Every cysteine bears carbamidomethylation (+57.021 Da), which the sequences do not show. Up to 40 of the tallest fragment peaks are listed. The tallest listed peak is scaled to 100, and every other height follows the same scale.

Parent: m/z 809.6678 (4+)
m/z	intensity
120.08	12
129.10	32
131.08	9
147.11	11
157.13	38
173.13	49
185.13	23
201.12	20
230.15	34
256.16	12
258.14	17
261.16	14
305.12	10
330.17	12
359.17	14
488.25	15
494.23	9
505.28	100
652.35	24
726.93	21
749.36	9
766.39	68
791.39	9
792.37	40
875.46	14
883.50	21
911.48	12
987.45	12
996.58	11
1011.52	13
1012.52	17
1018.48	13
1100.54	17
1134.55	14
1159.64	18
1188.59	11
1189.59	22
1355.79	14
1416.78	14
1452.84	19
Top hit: not identified
Measured neutral mass: 3234.642 Da

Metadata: The sample was sourced from Borreliella burgdorferi. Sample details: run type: fraction series; strain: B31-5A4; extract: total proteome, high pH reversed-phase fractionation; fraction: fraction 11.